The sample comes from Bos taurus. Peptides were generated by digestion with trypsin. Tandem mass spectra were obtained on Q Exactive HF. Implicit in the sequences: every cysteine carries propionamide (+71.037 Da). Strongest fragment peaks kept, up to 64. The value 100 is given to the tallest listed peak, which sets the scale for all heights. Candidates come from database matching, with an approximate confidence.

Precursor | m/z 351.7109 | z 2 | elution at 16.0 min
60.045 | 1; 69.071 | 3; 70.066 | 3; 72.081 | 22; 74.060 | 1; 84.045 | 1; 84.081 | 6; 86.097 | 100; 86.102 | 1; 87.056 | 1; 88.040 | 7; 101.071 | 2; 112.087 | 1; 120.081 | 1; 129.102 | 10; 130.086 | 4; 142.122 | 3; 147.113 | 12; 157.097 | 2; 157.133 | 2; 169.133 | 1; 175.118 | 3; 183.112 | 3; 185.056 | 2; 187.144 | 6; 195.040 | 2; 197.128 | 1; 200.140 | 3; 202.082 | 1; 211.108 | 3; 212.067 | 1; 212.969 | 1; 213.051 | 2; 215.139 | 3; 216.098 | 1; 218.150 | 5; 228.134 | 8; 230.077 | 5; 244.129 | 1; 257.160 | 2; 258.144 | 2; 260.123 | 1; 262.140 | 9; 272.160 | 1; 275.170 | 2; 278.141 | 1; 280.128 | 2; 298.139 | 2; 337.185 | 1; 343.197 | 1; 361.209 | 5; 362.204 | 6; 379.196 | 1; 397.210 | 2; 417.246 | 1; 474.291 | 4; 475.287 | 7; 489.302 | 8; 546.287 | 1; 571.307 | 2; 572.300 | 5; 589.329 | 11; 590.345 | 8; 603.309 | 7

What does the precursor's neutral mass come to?
First m/z − 1.00728, then × 2: 701.407 Da.

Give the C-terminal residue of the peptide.
Lysine (K)

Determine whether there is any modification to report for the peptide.
The answer is no.

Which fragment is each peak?
* 147.113 = y1
* 218.150 = y2
* 275.170 = y3
* 362.204 = y4
* 475.287 = y5
* 589.329 = y6
* 228.134 = b2
* 129.102 = y1-18
* 130.086 = y1-17
* 257.160 = y3-18
* 258.144 = y3-17
* 572.300 = y6-17
* 211.108 = b2-17
* 200.140 = a2
* 343.197 = prec-17^2+
* 216.098 = int(SGA)
* 60.045 = Imm-S
* 84.081 = Imm-K-17
* 86.097 = Imm-L/I
* 87.056 = Imm-N

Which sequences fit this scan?
LNLSGAK
Confidence: 99%

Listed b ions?
b2.